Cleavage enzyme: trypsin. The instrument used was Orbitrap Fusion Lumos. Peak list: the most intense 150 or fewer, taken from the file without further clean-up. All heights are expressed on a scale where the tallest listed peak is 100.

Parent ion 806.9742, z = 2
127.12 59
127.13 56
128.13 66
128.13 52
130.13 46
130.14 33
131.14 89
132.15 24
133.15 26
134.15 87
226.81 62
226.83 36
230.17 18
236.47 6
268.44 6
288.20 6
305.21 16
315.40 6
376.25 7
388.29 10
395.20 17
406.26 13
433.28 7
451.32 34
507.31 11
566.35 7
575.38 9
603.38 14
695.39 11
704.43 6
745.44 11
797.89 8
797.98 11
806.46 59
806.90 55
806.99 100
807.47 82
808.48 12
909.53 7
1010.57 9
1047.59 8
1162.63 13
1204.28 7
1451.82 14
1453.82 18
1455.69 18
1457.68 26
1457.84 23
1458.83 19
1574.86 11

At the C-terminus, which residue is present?
It is lysine (K).

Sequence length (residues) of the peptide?
10 residues long.

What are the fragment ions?
451.32 y1+, 566.35 y2+, 695.39 y3+, 909.53 y5+, 1010.57 y6+, 376.25 b1+, 433.28 b2+, 603.38 b4+, 704.43 b5+, 1047.59 b8+, 1162.63 b9+, 575.38 a4+, 797.98 precursor-H2O++, 305.21 whole tag, 127.12 reporter, 127.13 reporter, 128.13 reporter, 128.13 reporter, 130.13 reporter, 130.14 reporter, 131.14 reporter, 132.15 reporter, 133.15 reporter, 134.15 reporter

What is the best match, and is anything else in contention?
(tmtpro)-AGGITTLEDK(tmtpro) (high, 99%)

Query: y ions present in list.
y1, y2, y3, y5 and y6.

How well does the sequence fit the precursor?
From the calculated m/z, 806.9737, an error of +0.6 ppm follows.